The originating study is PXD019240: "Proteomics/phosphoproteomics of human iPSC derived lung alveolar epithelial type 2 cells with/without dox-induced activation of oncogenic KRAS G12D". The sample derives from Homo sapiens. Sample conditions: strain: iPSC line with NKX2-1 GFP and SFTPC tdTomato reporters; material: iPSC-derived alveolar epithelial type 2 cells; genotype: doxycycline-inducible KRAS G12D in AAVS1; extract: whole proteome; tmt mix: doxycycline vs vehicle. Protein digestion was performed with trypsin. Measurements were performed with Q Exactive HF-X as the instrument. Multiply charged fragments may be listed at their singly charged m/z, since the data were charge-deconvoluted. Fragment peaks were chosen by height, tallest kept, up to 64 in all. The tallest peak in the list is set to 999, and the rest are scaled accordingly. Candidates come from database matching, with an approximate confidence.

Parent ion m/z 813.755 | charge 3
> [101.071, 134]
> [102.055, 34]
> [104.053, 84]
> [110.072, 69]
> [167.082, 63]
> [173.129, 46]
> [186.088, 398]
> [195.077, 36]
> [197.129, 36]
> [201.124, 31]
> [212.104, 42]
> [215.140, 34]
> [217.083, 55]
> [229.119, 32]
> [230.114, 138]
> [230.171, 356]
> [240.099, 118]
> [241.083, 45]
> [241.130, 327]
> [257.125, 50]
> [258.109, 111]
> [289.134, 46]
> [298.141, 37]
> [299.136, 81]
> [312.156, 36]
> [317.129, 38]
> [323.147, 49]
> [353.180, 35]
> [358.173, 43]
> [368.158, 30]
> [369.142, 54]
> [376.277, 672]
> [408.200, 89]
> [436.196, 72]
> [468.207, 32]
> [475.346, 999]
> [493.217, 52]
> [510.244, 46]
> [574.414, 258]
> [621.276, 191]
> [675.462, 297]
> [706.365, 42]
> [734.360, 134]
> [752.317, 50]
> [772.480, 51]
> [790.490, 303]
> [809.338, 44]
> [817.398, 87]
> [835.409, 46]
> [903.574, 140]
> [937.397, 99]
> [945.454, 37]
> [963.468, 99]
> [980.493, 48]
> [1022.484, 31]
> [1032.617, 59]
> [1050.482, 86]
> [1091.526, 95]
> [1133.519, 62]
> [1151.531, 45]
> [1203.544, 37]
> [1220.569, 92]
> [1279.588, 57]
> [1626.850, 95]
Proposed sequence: GAGMP[Oxidation]GQHGQITQQELDTVVK[TMT6plex] [very high, 98%]
Chemical formula: C100[13C]4H172N29[15N]O35S; Theoretical neutral mass: 2438.2427 Da; Matched intensity: 77%; Protein: Protein ERGIC-53 (LMAN1, P49257); Protein's organism: Homo sapiens; Neutral mass: 2438.243 Da
Ions assigned:
a2+: 101.07
immonium E: 102.06
immonium M: 104.05
immonium H: 110.07
internal TV-CO: 173.13
b3+: 186.09
internal IT-H2O: 197.13
internal TV: 201.12
internal TQ-H2O: 212.10
internal IT: 215.14
internal DT: 217.08
internal LD: 229.12
internal TQ: 230.11
cleaved tag: 230.17
internal QE-H2O: 240.10
internal QQ: 257.13
internal QE: 258.11
a4+: 289.13
internal P[Oxidation]GQ: 299.14
b4+: 317.13
internal GQH: 323.15
internal TQQ: 358.17
y1+: 376.28
internal P[Oxidation]GQH: 436.20
y2+: 475.35
internal P[Oxidation]GQHG: 493.22
y3+: 574.41
internal P[Oxidation]GQHGQ: 621.28
y4+: 675.46
b8+: 752.32
y5-H2O+: 772.48
y5+: 790.49
b9+: 809.34
y6+: 903.57
b10+: 937.40
a11+: 1022.48
y7+: 1032.62
b11+: 1050.48
b12-H2O+: 1133.52
b12+: 1151.53
b13+: 1279.59